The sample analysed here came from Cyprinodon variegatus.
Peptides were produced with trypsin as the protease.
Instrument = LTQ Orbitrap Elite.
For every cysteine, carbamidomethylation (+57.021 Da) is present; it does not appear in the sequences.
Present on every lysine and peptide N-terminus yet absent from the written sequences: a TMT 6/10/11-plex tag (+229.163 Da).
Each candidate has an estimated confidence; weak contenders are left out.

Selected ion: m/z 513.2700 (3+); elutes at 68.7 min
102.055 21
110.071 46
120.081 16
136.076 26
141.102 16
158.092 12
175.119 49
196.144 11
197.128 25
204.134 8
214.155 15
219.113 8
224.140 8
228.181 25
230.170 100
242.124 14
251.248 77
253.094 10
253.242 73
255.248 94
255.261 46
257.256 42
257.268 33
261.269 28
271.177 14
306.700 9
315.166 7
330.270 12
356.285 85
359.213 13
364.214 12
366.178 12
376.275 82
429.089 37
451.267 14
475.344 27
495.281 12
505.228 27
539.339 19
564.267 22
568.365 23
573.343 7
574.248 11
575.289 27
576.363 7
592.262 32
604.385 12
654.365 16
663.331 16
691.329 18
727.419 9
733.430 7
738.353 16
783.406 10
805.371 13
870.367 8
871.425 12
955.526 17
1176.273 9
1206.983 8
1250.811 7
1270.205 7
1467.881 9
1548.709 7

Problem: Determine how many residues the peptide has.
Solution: 9 residues long.

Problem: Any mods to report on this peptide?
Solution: None to report.

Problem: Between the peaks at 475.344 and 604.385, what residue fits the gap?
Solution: A residue mass of 129.043, that of glutamate (E), matches the observed gap of 129.041.

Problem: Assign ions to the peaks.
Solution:
cleaved tag	230.170
y1	376.275
b3	592.262
b2	505.228
y2	475.344
a3	564.267
imm(E)	102.055
b4	691.329
a4	663.331
b5	805.371
y3	604.385
b3-H2O	574.248
y4	733.430

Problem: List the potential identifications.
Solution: DCSVNEEVK
Est. probability: 0.99